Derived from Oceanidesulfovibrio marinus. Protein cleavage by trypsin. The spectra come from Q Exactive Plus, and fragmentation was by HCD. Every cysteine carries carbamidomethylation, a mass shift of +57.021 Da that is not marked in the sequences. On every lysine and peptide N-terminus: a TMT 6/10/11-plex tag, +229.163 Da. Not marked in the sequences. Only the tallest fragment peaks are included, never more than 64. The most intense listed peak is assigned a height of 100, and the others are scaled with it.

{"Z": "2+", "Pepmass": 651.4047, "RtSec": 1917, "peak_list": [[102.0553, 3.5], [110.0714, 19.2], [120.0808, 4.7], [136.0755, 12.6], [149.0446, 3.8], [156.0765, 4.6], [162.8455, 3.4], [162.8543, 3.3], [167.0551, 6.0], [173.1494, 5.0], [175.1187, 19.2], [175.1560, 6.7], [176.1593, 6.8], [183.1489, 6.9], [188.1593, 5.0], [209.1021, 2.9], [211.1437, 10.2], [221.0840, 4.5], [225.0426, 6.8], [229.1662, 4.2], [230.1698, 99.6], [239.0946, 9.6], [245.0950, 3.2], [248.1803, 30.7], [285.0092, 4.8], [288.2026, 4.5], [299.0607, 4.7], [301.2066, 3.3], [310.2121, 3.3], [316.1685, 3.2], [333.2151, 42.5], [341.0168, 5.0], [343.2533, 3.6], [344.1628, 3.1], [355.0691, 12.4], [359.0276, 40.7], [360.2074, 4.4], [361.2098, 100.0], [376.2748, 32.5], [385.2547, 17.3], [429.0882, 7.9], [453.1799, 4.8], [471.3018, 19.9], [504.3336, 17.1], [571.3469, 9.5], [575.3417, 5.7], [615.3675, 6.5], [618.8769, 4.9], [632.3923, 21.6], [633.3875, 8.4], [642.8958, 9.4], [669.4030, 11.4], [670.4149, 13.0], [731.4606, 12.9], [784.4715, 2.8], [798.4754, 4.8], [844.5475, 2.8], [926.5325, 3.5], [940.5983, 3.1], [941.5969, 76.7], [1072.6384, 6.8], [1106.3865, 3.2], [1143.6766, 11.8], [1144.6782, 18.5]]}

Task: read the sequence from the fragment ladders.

The precursor appears at m/z 651.4047 with charge 2+; its neutral mass is 1300.795 Da.

Take water plus a proton (19.018) as the start and read the y series from the C-terminus:
y1 376.2748: +357.2570 = K(+229.16)
y2 504.3336: +128.0588 = Q
y3 632.3923: +128.0587 = Q
y4 731.4606: +99.0683 = V
y5 844.5475: +113.0869 = L/I
y6 941.5969: +97.0494 = P
End of the y ladder to MH+: 360.21 = M with the terminal +229.16

With a proton (1.007) as the starting point, the b ladder from the N-terminus reads:
b1 361.2098: +360.2025 = M with the terminal +229.16
b3 571.3469: +210.1371 = a gap (could be L/I + P, in either order)
b4 670.4149: +99.0680 = V
b5 798.4754: +128.0605 = Q
b6 926.5325: +128.0571 = Q
From the final b ion to the whole peptide (MH+ minus water): 357.26 = K(+229.16)

MPLVQQK, calculated mass 1300.794 Da, is the peptide that was matched. Note that the steps do not separate L from I.

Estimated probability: 99%
Annotation: {"PL-CO internal": 183.1489, "PL internal": 211.1437, "intact tag": 230.1698, "PLV internal": 310.2121, "a1": 333.2151, "b1": 361.2098, "y1": 376.2748, "y6++": 471.3018, "y2": 504.3336, "b3": 571.3469, "y3-NH3": 615.3675, "y3": 632.3923, "prec-NH3++": 642.8958, "b4": 670.4149, "y4": 731.4606, "b5": 798.4754, "y5": 844.5475, "b6": 926.5325, "y6": 941.5969}